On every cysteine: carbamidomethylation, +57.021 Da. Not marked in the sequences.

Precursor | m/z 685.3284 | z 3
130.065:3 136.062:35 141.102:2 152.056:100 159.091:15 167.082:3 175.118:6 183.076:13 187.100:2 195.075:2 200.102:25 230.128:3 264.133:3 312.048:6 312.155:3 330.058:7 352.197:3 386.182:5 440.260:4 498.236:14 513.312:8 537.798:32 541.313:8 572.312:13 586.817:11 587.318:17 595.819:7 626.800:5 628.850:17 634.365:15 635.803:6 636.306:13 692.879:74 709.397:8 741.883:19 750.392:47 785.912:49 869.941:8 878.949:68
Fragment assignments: 175.12: y1, 513.31: y4, 537.80: y9²⁺, 200.10: b2, 386.18: b3, 572.31: y10-H3PO4²⁺, 628.85: y11-H3PO4²⁺, 692.88: y13-H3PO4²⁺, 750.39: y14-H3PO4²⁺, 785.91: y15-H3PO4²⁺, 878.95: y16-H3PO4²⁺, 183.08: b2-NH3, 159.09: imm(W)
Assignment: AQWADGAIS(ph)PNGHRPQLR [0.99]
PTMs: phosphorylation on S9 | Elemental formula: C85H133N30O28P | Theoretical neutral mass: 2052.9643 Da | Error: -0.5 ppm | Backbone bonds with an ion: 5 of 17 | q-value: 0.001 | Observed mass: 2052.963 Da | Peptide ends: one end was not made by the enzyme | Stretches of unproven order: A1-Q2, A4-S9, P10-R14, P15-L17

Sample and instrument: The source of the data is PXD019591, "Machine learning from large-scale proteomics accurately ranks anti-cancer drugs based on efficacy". Sample: Homo sapiens. The sample: material: cancer cell line. Proteolysis was carried out with trypsin. MS/MS acquired on Q Exactive Plus.